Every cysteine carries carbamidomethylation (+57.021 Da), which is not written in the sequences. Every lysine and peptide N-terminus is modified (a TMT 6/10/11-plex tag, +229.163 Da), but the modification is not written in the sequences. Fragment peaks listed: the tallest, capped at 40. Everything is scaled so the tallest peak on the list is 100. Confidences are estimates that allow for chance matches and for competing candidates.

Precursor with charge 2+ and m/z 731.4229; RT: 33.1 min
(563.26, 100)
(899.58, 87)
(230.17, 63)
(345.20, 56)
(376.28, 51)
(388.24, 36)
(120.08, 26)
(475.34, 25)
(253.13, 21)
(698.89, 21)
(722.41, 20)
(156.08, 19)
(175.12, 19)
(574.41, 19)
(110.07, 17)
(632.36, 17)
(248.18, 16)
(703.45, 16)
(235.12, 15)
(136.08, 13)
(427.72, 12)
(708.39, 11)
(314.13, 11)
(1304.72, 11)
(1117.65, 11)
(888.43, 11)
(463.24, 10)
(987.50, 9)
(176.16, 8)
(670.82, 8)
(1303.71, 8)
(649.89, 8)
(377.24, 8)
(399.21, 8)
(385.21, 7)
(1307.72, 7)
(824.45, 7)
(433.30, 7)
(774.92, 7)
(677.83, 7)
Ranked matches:
- DW(+31.99)PVEVVK (confidence 0.90)
Monoisotopic mass: 1460.8281 Da; Matched intensity: 56%; Cleavages seen: 6 of 7; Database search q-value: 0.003; Protein match: FprA family A-type flavoprotein (DQK91_13865, A0A6P1ZEH7); Residues: 120-127; Stretches of unproven order: P3-V4
Peak labels: 376.28 (y1), 475.34 (y2), 574.41 (y3), 703.45 (y4), 899.58 (y6), 1117.65 (y7), 345.20 (b1), 563.26 (b2), 888.43 (b5), 987.50 (b6), 722.41 (precursor-H2O 2+), 230.17 (cleaved tag)

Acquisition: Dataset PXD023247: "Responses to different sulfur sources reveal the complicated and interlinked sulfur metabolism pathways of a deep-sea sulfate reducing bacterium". The sample originates from Oceanidesulfovibrio marinus. Recorded for this sample: run type: fraction series; strain: CS1; material: cells. The enzyme used for digestion was trypsin. The instrument was Q Exactive Plus, and the fragmentation method was HCD.